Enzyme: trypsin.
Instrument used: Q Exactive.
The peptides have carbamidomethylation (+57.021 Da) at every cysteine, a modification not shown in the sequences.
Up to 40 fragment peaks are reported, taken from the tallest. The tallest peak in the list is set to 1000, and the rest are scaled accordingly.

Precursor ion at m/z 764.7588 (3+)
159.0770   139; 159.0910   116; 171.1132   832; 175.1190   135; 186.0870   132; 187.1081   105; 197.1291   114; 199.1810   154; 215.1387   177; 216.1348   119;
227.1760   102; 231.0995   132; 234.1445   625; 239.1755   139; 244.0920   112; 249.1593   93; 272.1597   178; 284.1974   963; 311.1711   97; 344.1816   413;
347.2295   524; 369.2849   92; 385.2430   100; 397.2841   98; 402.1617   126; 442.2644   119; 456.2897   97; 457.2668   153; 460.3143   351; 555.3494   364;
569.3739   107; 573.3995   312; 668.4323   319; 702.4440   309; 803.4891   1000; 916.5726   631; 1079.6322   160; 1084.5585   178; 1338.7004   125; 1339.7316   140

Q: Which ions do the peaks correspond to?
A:
ion	m/z
internal-TG	159.08
b(2)	171.11
internal-GQ	186.09
internal-IT-H2O	197.13
internal-LI-CO	199.18
internal-IT	215.14
y(2)-H2O	216.13
internal-LI	227.18
internal-TE	231.10
y(2)	234.14
internal-QD	244.09
internal-ITG	272.16
b(3)	284.20
internal-LTE	344.18
y(3)	347.23
a(4)	369.28
internal-LITG	385.24
b(4)	397.28
internal-TGQD	402.16
internal-LTEL	457.27
y(4)	460.31
b(6)	555.35
y(5)	573.40
b(7)	668.43
y(6)	702.44
y(7)	803.49
y(8)	916.57
y(9)	1079.63
y(12)	1338.70

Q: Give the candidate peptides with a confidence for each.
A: VALITGITGQDGSYLTELLLSK (very high, 99%)